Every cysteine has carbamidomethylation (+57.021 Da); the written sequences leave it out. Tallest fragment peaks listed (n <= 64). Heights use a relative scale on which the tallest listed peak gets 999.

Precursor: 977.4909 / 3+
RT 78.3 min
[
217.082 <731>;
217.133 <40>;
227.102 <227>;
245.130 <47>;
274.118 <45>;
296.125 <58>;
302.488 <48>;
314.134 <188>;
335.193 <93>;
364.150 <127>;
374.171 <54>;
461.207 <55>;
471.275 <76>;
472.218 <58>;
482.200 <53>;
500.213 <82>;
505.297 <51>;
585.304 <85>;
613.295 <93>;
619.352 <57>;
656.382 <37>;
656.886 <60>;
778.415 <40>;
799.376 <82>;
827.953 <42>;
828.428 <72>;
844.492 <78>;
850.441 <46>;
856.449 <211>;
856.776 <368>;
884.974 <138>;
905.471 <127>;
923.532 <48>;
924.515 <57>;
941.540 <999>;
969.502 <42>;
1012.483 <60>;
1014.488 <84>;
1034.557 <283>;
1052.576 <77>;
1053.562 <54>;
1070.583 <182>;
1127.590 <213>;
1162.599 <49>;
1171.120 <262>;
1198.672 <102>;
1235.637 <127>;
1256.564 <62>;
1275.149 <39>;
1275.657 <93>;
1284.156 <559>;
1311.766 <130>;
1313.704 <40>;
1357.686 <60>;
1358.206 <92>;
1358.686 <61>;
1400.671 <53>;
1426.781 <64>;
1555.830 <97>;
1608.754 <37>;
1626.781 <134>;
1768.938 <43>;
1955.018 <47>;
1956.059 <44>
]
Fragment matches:
* 335.193 = y3 +STK
* 505.297 = y5 +GI
* 844.492 = y8 +PKN
* 941.540 = y9 +P
* 471.275 = y9²⁺
* 1070.583 = y10 +E
* 1198.672 = y11 +K
* 1311.766 = y12 +L
* 656.382 = y12²⁺
* 1426.781 = y13 +D
* 1555.830 = y14 +E
* 778.415 = y14²⁺
* 827.953 = y15²⁺ +V
* 1768.938 = y16 +N
* 884.974 = y16²⁺
* 1955.018 = y17 +W
* 1034.557 = y18²⁺ +L
* 1127.590 = y19²⁺ +W
* 1171.120 = y20²⁺ +S
* 1235.637 = y21²⁺ +E
* 1284.156 = y22²⁺ +P
* 1357.686 = y23²⁺ +F
* 905.471 = y23³⁺
* 217.082 = b2 +SE
* 364.150 = b3 +F
* 461.207 = b4 +P
* 923.532 = y9-H2O
* 924.515 = y9-NH3
* 1052.576 = y10-H2O
* 1053.562 = y10-NH3
* 969.502 = y17-NH3²⁺
* 1162.599 = y20-NH3²⁺
* 1275.149 = y22-H2O²⁺
* 1275.657 = y22-NH3²⁺
* 217.133 = internal-FP-CO
* 227.102 = internal-PE
* 245.130 = internal-FP
* 274.118 = internal-SW
* 296.125 = internal-PES-H2O
* 314.134 = internal-PES
* 374.171 = internal-EFP
* 500.213 = internal-PESW
* 613.295 = internal-PESWL
* 799.376 = internal-PESWLW
Likeliest peptide: SEFPESWLWNVEDLKEPPKNGISTK
Confidence: almost certain, 99%
Chemical formula: C134H200N32O42
Monoisotopic mass: 2929.4498 Da
Explained intensity: 78%
Organism: Homo sapiens
Observed mass: 2929.451 Da

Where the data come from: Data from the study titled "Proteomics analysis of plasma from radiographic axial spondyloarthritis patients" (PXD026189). Source species: Homo sapiens. Recorded for this sample: material: depleted plasma; time: baseline; treatment: none (pre-treatment); clinical group: axial spondyloarthritis, non-responder. The protein sample was treated with trypsin for digestion. The instrument was Q Exactive HF.